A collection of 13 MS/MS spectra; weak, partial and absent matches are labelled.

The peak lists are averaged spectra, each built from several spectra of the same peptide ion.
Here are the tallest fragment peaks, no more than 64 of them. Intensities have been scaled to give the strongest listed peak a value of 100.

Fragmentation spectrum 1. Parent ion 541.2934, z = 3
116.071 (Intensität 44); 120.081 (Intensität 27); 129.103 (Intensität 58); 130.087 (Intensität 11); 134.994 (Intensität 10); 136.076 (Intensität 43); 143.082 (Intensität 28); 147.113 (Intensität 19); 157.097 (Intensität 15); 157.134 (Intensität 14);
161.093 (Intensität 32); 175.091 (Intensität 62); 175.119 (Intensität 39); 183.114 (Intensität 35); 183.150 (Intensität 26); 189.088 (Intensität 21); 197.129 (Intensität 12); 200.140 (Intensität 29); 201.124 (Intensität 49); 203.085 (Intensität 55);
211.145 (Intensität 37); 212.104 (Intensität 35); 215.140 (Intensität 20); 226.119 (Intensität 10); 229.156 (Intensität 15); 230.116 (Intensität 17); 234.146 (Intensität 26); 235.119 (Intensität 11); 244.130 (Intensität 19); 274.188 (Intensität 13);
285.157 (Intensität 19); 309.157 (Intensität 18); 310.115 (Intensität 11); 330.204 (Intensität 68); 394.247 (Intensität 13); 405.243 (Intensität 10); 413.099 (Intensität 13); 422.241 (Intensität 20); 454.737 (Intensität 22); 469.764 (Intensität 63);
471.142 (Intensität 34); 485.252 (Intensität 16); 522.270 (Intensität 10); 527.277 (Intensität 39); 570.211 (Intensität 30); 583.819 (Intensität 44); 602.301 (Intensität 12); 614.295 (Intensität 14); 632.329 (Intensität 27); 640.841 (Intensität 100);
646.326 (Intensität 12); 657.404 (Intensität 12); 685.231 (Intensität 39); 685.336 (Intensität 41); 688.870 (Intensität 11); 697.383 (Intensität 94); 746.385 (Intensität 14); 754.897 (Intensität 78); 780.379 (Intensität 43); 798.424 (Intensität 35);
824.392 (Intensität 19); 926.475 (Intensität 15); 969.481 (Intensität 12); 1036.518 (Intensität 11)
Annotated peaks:
* 175.12 = y1
* 405.24 = y6(2+)
* 469.76 = y7(2+)
* 527.28 = y8(2+)
* 583.82 = y9(2+)
* 640.84 = y10(2+)
* 697.38 = y11(2+)
* 754.90 = y12(2+)
* 1036.52 = y8-NH3
* 632.33 = y10-NH3(2+)
* 688.87 = y11-NH3(2+)
* 746.39 = y12-NH3(2+)
* 201.12 = a2
Match: LDINIDEEVHRLR
Probability: 0.99
Runners-up: -

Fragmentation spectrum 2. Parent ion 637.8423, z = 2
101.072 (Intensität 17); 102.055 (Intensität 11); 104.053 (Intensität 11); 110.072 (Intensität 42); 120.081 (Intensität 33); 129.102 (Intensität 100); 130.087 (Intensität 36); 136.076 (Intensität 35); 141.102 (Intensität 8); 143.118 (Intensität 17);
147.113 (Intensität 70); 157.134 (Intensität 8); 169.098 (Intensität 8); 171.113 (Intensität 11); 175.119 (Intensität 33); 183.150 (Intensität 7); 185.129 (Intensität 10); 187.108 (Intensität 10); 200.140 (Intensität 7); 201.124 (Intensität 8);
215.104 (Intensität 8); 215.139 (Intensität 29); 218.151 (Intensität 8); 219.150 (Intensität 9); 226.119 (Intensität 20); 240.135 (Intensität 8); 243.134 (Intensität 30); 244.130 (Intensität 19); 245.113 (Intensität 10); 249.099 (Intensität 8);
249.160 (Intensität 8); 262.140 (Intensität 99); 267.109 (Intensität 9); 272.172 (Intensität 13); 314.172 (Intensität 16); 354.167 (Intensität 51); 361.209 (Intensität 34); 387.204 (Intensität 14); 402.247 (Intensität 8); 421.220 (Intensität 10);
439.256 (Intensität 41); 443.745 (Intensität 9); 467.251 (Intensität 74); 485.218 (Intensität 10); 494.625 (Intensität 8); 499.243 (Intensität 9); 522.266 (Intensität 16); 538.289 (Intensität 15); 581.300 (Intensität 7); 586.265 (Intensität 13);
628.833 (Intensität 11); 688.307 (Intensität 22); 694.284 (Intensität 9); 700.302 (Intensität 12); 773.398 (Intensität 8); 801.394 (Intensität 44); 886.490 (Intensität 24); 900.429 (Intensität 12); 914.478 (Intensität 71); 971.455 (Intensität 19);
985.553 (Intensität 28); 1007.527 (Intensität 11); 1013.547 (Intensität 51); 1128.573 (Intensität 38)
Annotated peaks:
* 147.11 = y1
* 262.14 = y2
* 361.21 = y3
* 581.30 = y10(2+)
* 171.11 = b2
* 688.31 = b6
* 801.39 = b7
* 914.48 = b8
* 1013.55 = b9
* 1128.57 = b10
* 129.10 = y1-H2O
* 130.09 = y1-NH3
* 244.13 = y2-H2O
* 245.11 = y2-NH3
* 143.12 = a2
* 773.40 = a7
* 886.49 = a8
* 985.55 = a9
* 628.83 = precursor-H2O(2+)
* 104.05 = M immonium
Match: LGMDRDIIVN[+0.9840]K
Probability: 0.99
Runners-up: -

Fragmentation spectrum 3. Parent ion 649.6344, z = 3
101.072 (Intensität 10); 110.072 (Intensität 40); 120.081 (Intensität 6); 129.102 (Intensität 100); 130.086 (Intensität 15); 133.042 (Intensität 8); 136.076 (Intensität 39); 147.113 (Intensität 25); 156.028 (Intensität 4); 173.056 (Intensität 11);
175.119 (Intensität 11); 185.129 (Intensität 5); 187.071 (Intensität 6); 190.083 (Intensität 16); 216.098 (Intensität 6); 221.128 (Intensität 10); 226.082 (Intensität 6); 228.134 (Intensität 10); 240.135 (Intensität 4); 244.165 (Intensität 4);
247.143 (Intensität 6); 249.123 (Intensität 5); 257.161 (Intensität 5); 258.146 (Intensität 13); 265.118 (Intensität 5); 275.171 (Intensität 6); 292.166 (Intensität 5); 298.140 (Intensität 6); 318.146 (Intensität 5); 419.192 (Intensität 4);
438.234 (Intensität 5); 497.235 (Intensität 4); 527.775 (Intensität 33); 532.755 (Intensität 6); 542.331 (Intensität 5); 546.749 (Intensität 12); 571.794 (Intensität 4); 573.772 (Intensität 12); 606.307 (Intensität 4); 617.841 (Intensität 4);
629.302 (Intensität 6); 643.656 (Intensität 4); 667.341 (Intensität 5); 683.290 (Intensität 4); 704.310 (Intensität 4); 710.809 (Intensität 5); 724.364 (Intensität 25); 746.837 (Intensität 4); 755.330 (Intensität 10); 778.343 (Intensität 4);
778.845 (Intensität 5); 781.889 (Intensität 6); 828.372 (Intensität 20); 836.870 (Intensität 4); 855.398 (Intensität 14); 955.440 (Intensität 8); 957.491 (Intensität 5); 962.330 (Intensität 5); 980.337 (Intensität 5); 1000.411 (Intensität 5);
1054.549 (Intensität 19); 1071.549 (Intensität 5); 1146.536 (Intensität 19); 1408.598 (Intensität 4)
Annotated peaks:
* 147.11 = y1
* 275.17 = y2
* 438.23 = y3
* 667.34 = y6
* 724.36 = y7
* 855.40 = y8
* 1146.54 = y11
* 573.77 = y11(2+)
* 704.31 = y13(2+)
* 828.37 = y15(2+)
* 292.17 = b2
* 955.44 = b8
* 546.75 = b9(2+)
* 755.33 = b14(2+)
* 836.87 = b15(2+)
* 129.10 = y1-H2O
* 130.09 = y1-NH3
* 257.16 = y2-H2O
* 258.15 = y2-NH3
* 683.29 = b5-NH3
* 710.81 = b13-H2O(2+)
* 216.10 = int(GGT)
* 221.13 = int(TF-CO)
* 249.12 = int(TF)
* 265.12 = int(YT)
* 101.07 = Q immonium
* 110.07 = H immonium
* 120.08 = F immonium
* 133.04 = C(cam) immonium
* 136.08 = Y immonium
Match: KYTFC[+57.0215]TPGHMGGTAYQK
Probability: 0.99
Runners-up: -

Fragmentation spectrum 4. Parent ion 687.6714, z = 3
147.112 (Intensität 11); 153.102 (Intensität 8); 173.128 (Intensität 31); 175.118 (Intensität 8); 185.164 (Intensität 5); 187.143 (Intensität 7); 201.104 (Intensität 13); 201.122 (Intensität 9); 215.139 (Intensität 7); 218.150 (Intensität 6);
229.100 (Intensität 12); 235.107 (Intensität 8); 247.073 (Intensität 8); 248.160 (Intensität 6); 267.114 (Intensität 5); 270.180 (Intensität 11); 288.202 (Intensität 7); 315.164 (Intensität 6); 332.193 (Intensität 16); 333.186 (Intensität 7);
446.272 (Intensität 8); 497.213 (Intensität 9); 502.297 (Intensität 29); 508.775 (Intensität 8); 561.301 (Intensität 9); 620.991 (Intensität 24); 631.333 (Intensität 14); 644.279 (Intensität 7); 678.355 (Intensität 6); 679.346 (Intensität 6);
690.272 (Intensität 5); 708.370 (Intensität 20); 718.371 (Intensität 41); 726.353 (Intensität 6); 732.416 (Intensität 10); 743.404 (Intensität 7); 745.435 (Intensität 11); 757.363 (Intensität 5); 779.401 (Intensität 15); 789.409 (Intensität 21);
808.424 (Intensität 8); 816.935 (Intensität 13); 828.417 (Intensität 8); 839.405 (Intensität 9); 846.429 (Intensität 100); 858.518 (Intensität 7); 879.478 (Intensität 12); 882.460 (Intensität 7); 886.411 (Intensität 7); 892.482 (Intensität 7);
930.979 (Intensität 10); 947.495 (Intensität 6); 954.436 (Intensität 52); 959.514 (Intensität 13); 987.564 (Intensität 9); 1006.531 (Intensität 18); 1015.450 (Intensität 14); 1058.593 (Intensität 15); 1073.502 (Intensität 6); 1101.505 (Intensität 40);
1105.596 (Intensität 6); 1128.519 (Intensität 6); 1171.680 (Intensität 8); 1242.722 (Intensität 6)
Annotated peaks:
* 147.11 = y1
* 218.15 = y2
* 561.30 = b5
* 708.37 = b6
* 839.41 = b7
* 954.44 = b8
* 1101.51 = b9
* 201.12 = y2-NH3
* 315.16 = y3-H2O
* 1073.50 = a9
Match: KVADFFMDFLGASEGLN[+0.9840]AK
Probability: 0.99
Runners-up: -

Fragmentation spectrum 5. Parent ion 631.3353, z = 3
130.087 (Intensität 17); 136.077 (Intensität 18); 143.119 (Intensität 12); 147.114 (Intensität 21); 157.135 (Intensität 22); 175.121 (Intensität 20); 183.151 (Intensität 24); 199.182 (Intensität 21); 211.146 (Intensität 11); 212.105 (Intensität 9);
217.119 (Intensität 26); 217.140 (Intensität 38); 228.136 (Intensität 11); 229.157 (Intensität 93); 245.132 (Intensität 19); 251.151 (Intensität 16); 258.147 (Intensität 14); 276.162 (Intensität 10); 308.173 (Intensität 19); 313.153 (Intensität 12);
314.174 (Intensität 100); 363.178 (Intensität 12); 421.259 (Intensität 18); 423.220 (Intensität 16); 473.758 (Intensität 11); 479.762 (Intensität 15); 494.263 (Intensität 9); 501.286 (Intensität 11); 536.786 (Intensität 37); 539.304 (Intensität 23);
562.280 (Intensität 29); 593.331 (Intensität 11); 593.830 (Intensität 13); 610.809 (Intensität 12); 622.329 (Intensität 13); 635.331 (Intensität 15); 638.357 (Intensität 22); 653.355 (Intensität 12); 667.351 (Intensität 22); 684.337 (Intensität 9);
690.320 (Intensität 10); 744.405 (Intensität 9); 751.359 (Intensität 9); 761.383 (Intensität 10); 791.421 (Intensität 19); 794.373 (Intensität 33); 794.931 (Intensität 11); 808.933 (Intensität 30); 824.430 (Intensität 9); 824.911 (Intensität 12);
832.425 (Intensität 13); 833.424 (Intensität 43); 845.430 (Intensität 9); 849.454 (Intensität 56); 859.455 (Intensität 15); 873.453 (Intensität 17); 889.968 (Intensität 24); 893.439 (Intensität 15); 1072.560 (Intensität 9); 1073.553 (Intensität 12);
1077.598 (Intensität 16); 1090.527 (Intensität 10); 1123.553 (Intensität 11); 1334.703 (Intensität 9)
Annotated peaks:
* 147.11 = y1
* 276.16 = y2
* 833.42 = y13(2+)
* 889.97 = y14(2+)
* 744.41 = b12(2+)
* 808.93 = b13(2+)
* 873.45 = b14(2+)
* 130.09 = y1-NH3
* 258.15 = y2-H2O
* 667.35 = y10-NH3(2+)
* 824.43 = y13-H2O(2+)
* 824.91 = y13-NH3(2+)
* 199.18 = a2
Match: LLGEERPFRFIEEEK
Probability: 0.90
Runners-up: -

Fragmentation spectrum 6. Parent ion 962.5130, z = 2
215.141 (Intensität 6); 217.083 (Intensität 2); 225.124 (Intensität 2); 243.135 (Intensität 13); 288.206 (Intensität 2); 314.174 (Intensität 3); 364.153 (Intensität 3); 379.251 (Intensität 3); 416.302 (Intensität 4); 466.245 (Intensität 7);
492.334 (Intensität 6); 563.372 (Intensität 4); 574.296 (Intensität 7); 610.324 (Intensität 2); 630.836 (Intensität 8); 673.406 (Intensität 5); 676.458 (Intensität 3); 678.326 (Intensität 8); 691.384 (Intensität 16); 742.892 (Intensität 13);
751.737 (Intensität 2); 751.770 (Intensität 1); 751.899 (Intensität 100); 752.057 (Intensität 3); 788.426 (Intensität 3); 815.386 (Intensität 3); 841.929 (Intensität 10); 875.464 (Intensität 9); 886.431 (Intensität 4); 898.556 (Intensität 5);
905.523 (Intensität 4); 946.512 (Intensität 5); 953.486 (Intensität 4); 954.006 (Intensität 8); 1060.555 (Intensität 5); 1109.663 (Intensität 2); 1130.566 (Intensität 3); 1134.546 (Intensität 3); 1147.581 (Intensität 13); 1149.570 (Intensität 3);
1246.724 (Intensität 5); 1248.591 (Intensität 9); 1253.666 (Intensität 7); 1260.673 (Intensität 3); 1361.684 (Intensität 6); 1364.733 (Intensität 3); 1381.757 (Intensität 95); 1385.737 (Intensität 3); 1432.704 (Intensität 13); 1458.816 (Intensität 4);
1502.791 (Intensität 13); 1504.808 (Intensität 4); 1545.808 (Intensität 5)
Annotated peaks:
* 466.25 = y4
* 678.33 = y6
* 815.39 = y7
* 886.43 = y8
* 1134.55 = y10
* 1248.59 = y11
* 1361.68 = y12
* 1432.70 = y13
* 1545.81 = y14
* 841.93 = y15(2+)
* 379.25 = b3
* 492.33 = b4
* 563.37 = b5
* 676.46 = b6
* 1109.66 = b10
* 1246.72 = b11
* 1458.82 = b13
* 875.46 = b16(2+)
* 954.01 = precursor-NH3(2+)
Match: KLHIAINTFAHPDGYAR
Probability: 0.99
Runners-up: -

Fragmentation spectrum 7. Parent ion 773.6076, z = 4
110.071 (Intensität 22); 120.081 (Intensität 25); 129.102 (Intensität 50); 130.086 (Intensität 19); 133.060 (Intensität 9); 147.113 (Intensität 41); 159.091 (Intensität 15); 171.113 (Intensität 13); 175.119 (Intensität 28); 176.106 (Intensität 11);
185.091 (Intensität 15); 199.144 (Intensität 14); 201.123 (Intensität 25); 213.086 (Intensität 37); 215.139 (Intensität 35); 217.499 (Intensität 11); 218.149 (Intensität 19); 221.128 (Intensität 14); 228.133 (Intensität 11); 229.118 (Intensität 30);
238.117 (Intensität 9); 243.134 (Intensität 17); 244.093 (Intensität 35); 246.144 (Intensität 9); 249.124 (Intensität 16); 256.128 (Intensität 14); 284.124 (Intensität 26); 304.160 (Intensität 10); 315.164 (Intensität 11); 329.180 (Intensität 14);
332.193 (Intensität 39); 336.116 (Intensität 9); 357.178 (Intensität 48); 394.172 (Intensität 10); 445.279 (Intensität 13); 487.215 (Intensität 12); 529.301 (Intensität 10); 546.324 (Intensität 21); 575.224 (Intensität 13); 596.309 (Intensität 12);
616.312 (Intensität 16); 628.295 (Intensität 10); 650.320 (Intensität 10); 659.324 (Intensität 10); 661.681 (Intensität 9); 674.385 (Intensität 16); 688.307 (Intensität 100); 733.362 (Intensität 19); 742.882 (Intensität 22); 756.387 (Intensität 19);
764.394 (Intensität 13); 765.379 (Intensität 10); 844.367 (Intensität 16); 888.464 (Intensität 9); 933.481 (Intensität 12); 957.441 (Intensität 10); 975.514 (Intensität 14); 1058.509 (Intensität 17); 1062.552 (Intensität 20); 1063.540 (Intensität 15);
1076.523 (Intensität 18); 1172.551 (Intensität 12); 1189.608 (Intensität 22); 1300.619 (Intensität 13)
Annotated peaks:
* 147.11 = y1
* 596.31 = y5
* 733.36 = y6
* 933.48 = y8
* 243.13 = b2
* 129.10 = y1-H2O
* 130.09 = y1-NH3
* 659.32 = y12-H2O(2+)
* 215.14 = a2
* 284.12 = int(PDA)
* 315.16 = int(KEG)
* 487.22 = int(DNEK)
* 110.07 = H immonium
* 120.08 = F immonium
Match: LEPDATATGNNDNEKEGTDSVSIHFNSTK
Probability: 0.60
Runners-up: -

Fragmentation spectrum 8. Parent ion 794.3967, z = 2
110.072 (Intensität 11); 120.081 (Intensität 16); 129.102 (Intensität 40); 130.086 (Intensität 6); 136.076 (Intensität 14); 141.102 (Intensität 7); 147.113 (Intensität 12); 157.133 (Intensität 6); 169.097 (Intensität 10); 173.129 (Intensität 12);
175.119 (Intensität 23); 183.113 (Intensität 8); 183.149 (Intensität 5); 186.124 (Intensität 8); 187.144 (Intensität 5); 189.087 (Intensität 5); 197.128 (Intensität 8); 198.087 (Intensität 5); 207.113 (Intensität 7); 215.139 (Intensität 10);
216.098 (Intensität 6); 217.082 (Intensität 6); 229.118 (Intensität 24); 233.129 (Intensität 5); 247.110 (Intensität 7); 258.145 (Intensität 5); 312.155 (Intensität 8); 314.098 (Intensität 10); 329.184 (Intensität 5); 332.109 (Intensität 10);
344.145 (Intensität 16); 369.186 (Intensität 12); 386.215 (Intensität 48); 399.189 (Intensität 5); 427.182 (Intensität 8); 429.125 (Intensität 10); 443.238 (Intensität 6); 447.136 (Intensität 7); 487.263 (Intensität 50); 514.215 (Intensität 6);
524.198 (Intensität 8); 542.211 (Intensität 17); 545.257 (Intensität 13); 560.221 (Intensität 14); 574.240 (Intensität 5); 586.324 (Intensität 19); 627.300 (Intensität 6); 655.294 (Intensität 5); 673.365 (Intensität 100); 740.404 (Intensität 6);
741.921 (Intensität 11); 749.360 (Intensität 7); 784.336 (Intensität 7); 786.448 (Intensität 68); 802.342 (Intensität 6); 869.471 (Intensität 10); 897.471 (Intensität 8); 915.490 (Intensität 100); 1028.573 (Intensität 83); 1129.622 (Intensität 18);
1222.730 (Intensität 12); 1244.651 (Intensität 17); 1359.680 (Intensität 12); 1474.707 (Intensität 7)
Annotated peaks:
* 175.12 = y1
* 386.22 = y3
* 487.26 = y4
* 673.37 = y6
* 786.45 = y7
* 915.49 = y8
* 1028.57 = y9
* 1129.62 = y10
* 1244.65 = y11
* 1359.68 = y12
* 1474.71 = y13
* 229.12 = b2
* 344.15 = b3
* 560.22 = b5
* 802.34 = b7
* 369.19 = y3-NH3
* 897.47 = y8-H2O
* 542.21 = b5-H2O
* 655.29 = b6-H2O
* 784.34 = b7-H2O
* 187.14 = int(TI-CO)
* 189.09 = int(N[+0.9840]T-CO)
* 197.13 = int(TI-H2O)
* 215.14 = int(TI)
* 217.08 = int(N[+0.9840]T)
* 314.10 = int(DN[+0.9840]T-H2O)
* 332.11 = int(DN[+0.9840]T)
* 447.14 = int(DDN[+0.9840]T)
Match: LDDN[+0.9840]TIEISVTPNR
Probability: 0.99
Runners-up: -

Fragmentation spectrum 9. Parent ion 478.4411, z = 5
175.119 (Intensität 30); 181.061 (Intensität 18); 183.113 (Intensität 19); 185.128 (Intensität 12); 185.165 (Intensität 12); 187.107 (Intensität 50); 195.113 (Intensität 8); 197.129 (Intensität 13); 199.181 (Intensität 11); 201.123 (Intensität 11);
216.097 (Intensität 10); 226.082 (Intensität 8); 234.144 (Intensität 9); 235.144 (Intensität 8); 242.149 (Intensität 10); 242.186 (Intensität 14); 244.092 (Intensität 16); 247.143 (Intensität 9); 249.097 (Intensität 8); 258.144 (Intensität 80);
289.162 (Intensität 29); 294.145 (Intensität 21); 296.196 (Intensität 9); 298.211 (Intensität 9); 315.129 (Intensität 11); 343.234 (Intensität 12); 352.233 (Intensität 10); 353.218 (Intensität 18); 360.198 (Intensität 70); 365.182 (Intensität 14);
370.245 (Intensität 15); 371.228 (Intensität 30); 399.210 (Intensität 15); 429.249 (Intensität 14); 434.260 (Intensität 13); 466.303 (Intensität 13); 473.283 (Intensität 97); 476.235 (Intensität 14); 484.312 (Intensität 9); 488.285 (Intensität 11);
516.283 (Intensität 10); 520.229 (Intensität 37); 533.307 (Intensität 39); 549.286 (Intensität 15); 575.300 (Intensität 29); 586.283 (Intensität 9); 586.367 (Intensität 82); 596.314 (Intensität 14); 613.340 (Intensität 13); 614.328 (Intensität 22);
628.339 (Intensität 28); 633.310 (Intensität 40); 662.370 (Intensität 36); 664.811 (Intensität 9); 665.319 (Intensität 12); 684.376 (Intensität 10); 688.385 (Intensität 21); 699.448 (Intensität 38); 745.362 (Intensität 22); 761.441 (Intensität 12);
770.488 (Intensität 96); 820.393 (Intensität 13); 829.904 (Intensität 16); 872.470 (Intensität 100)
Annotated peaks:
* 175.12 = y1
* 360.20 = y3
* 520.23 = y4
* 633.31 = y5
* 664.81 = y10(2+)
* 242.19 = b2
* 370.25 = b3
* 533.31 = b4
* 352.23 = b3-H2O
* 353.22 = b3-NH3
* 516.28 = b4-NH3
* 665.32 = y10(2+) iso1
Match: KLQYVN[+0.9840]EALKDEHWIC[+57.0215]GQR
Probability: 0.99
Runners-up: -

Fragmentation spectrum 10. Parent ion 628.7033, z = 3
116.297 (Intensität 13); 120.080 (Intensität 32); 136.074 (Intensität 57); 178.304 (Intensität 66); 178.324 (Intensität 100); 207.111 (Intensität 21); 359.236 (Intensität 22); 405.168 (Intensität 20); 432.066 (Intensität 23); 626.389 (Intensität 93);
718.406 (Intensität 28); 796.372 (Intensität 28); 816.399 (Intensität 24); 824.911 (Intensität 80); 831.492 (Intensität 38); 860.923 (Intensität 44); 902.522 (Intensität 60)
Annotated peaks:
* 359.24 = y3
* 626.39 = y6
* 718.41 = b6
* 831.49 = b7
* 902.52 = b8
* 120.08 = F immonium
Match: KSFLELIALDQPGLLAR
Probability: 0.90
Runners-up: -

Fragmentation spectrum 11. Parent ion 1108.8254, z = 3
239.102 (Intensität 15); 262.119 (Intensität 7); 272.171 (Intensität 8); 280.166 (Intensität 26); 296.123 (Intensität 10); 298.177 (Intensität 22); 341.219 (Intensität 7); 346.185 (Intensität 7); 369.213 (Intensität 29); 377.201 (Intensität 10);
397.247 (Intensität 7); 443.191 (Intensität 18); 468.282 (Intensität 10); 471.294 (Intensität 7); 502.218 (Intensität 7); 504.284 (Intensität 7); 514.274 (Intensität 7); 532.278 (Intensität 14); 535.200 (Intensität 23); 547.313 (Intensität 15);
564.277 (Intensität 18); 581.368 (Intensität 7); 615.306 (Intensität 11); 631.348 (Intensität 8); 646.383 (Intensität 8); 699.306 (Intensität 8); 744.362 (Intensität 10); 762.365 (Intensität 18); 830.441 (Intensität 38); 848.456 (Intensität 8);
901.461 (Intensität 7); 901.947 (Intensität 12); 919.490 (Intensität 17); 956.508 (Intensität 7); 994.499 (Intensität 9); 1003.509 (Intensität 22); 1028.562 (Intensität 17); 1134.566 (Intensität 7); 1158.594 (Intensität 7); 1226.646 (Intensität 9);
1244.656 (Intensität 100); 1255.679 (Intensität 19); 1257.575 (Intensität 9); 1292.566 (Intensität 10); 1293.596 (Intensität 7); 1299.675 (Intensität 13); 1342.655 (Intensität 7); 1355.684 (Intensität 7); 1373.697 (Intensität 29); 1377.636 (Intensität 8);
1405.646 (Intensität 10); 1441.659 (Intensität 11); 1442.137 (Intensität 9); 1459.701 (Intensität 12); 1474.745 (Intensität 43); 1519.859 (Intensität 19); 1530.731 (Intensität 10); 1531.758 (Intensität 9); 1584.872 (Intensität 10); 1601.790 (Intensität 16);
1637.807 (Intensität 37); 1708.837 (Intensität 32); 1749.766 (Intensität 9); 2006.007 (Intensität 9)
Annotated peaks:
* 239.10 = y2
* 296.12 = y3
* 443.19 = y4
* 699.31 = y8
* 1292.57 = b11
* 1405.65 = b12
* 1749.77 = b15
* 1441.66 = b27(2+)
* 1442.14 = b27(2+) iso1
Match: LGWSQYHDTGFIDNN[+0.9840]GPTHENQLGAGAFGGY
Probability: 0.75
Runners-up: LGWSQYHDTGFIDN[+0.9840]NGPTHENQLGAGAFGGY (0.10); LGWSQYHDTGFIDNNGPTHEN[+0.9840]QLGAGAFGGY (0.05)

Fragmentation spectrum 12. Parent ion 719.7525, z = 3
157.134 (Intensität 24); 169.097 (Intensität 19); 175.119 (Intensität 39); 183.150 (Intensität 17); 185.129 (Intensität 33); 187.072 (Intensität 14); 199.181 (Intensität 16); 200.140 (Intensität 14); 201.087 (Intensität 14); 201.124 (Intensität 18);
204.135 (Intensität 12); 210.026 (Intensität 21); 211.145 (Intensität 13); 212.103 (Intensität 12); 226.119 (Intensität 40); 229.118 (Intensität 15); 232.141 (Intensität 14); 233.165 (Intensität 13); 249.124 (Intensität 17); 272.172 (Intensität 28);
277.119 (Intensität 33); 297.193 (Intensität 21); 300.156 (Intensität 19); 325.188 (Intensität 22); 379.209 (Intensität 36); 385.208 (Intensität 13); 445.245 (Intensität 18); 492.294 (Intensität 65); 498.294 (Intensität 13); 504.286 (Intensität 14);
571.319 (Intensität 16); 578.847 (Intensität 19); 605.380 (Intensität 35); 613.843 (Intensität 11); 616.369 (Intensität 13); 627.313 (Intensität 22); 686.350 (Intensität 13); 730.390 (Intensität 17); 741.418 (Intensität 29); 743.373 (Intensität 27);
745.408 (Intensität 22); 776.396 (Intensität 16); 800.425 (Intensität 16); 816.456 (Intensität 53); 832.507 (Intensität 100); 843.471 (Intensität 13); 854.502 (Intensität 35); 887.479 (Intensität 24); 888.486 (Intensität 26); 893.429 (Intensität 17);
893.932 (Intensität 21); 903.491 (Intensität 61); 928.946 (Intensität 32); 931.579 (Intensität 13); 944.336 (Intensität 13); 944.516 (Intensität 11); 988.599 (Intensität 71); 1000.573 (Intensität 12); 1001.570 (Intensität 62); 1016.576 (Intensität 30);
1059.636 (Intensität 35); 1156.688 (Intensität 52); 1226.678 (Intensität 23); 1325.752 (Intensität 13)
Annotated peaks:
* 175.12 = y1
* 232.14 = y2
* 379.21 = y3
* 492.29 = y4
* 605.38 = y5
* 832.51 = y7
* 931.58 = y8
* 988.60 = y9
* 1059.64 = y10
* 1156.69 = y11
* 578.85 = y11(2+)
* 185.13 = b2
* 498.29 = b5
* 741.42 = b7
* 854.50 = b8
* 1001.57 = b9
* 1226.68 = b12
* 613.84 = b12(2+)
* 1325.75 = b13
* 157.13 = a2
* 169.10 = int(PA)
* 200.14 = int(AK)
* 201.09 = int(AE)
* 201.12 = int(DI-CO)
* 226.12 = int(PAG)
* 229.12 = int(DI)
* 325.19 = int(PAGV)
* 385.21 = int(AELA)
* 504.29 = int(KDIF)
Match: LAELAKDIFPAGVINILFGR
Probability: 0.99
Runners-up: -

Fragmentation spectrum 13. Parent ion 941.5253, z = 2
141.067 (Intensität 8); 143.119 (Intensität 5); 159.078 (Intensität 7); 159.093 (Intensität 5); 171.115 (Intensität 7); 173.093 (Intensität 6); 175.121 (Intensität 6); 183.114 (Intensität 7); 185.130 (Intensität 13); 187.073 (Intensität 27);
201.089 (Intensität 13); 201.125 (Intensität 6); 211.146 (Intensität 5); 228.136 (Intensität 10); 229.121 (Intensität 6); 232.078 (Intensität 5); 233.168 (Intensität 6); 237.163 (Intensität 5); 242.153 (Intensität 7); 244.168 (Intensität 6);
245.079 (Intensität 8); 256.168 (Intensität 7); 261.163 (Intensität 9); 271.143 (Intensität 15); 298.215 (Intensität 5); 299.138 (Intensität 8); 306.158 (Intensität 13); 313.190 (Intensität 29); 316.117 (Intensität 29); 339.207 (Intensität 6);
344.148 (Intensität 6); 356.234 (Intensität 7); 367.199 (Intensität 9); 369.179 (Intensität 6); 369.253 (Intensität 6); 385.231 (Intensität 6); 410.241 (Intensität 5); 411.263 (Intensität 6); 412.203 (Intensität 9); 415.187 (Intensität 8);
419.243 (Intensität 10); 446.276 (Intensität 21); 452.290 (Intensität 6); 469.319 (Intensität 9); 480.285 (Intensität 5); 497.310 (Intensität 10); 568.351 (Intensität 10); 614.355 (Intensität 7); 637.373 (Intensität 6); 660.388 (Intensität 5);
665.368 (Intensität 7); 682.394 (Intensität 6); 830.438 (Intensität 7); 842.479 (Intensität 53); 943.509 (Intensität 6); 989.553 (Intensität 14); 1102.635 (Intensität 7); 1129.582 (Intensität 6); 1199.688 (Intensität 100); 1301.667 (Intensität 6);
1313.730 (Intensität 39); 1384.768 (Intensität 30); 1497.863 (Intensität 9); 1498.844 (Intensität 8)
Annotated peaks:
* 175.12 = y1
* 446.28 = y4
* 842.48 = y8
* 989.55 = y9
* 1102.64 = y10
* 1199.69 = y11
* 1498.84 = y14
* 185.13 = b2
* 313.19 = b3
* 497.31 = b5
* 568.35 = b6
* 367.20 = b4-NH3
* 480.29 = b5-NH3
* 665.37 = b7-H2O
* 469.32 = a5
* 256.17 = int(ALA)
* 271.14 = int(AQA)
Match: LAQALAN[+0.9840]PLFPALDSALR
Probability: 0.99
Runners-up: -

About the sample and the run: Sample organism: Escherichia coli. Precursors were fragmented using HCD.